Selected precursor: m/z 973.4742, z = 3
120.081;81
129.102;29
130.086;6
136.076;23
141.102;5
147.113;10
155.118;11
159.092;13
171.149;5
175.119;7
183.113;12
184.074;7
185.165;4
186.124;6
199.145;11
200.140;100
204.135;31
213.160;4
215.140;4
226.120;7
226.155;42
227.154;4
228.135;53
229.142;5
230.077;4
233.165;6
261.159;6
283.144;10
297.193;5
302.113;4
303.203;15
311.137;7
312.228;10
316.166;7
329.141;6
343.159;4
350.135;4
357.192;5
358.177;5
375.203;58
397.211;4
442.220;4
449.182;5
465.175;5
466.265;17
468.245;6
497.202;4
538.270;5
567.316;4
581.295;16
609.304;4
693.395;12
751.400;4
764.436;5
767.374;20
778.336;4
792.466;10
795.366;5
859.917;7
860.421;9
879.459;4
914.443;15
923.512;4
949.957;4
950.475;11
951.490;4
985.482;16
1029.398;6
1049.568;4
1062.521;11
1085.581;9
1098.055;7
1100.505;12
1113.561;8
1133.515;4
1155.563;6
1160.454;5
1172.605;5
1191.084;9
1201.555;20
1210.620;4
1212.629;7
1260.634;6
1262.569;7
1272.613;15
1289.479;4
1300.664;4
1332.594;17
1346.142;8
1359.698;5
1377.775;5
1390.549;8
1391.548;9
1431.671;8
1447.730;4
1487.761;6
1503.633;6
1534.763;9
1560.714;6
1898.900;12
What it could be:
#1 NLFYADAPKPQLEVMTDAFWDYVGK, probability 99%
PTMs: none; Formula: C137H196N30O39S; Cleavages seen: 20 of 24; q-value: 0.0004; Source protein: Apolipoprotein A-IV (A0A8C4DD04); Residues: 49-73; Protein's organism: Dicentrarchus labrax; Precursor neutral mass: 2917.401 Da; Residues the ladder does not order: N1-L2, P8-K9, P10-L12
Assignments: {"120.081": "imm F", "129.102": "y_1-H2O", "130.086": "y_1-NH3", "136.076": "imm Y", "147.113": "y_1", "159.092": "imm W", "186.124": "y_2-H2O", "200.140": "a_2", "204.135": "y_2", "226.120": "internal-PQ", "226.155": "internal-PK", "228.135": "b_2", "233.165": "internal-LF-CO", "261.159": "internal-LF", "283.144": "internal-FY-CO", "297.193": "internal-APK", "302.113": "internal-WD", "303.203": "y_3", "311.137": "internal-FY", "350.135": "internal-YAD", "357.192": "b_3-H2O", "358.177": "b_3-NH3", "375.203": "b_3", "449.182": "internal-FWD", "465.175": "internal-WDY", "466.265": "y_4", "468.245": "internal-PQLE", "497.202": "internal-FYAD", "538.270": "b_4", "567.316": "internal-PQLEV", "581.295": "y_5", "609.304": "b_5", "693.395": "internal-PKPQLE", "767.374": "y_6", "778.336": "b_7-NH3", "795.366": "b_7", "914.443": "y_7", "949.957": "y_16++", "985.482": "y_8", "1062.521": "y_18++", "1098.055": "y_19++", "1100.505": "y_9", "1155.563": "y_20++", "1191.084": "y_21++", "1201.555": "y_10", "1272.613": "y_22++", "1332.594": "y_11", "1346.142": "y_23++", "1431.671": "y_12", "1487.761": "b_13", "1560.714": "y_13", "1898.900": "y_16"}

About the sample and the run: The specimen is from Dicentrarchus labrax. Sample conditions: material: blood serum. Digestion protease: trypsin. These spectra were measured on Orbitrap Exploris 480.